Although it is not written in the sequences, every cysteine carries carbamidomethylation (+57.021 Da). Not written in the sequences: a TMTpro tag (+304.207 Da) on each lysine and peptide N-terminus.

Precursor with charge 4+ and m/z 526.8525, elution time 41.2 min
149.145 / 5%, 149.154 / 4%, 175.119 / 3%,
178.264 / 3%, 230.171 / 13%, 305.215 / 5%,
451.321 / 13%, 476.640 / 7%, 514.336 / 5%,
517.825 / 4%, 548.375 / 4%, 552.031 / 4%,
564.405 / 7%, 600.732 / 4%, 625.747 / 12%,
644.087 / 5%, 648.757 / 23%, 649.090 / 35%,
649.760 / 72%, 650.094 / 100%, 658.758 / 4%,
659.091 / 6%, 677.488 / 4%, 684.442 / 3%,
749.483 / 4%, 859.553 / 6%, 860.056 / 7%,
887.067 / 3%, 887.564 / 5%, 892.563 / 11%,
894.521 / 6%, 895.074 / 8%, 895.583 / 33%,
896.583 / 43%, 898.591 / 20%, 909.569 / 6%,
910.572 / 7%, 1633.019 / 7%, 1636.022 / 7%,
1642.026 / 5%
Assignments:
- y1, 451.321
- y2, 564.405
- y3, 677.488
- y6^2, 684.442
- b4^3, 476.640
- b5^3, 514.336
- b6^3, 552.031
- cleaved tag, 305.215
Best hit: KKEELLK
Reliability: 35%
Could also be: KKEEIIK, 35%; KKEEILK, 15%
Mass alone cannot separate the I and L versions.
Neutral mass: 2103.381 Da

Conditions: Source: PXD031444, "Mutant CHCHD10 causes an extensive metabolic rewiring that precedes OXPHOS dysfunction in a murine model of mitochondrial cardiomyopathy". The sample is from Mus musculus. The enzyme used for digestion was trypsin. These are HCD spectra acquired on Orbitrap Fusion Lumos.